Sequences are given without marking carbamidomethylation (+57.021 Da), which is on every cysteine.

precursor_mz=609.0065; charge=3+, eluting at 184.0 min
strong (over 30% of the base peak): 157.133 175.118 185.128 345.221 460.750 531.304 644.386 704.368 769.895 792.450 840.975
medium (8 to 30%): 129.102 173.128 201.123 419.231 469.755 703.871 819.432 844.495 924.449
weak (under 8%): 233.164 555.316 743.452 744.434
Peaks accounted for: y1 +R 175.118; y3 +VA 345.221; y4 +W 531.304; y5 +L 644.386; y6 +V 743.452; y7 +T 844.495; y14^2 792.450; y15^2 +P 840.975; int(TV-CO) 173.128; int(TV) 201.123
Sequences that fit:
  GSPGGLRDIQTVLWVAR [99%]
Theoretical neutral mass: 1824.0006 Da
Intensity explained: 52%
Protein match: Bifunctional uridylyltransferase/uridylyl-removing enzyme (glnD, Q88MI2)
Observed mass: 1823.998 Da

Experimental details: The sample was prepared from Pseudomonas putida KT2440. Conditions of this sample: strain: PaW85 (KT2440 isogenic); material: whole cells; genotype: wild type; medium: M9 glucose + casamino acids; time: mid-log phase. The protease here was trypsin. Acquisition was done on LTQ Orbitrap XL.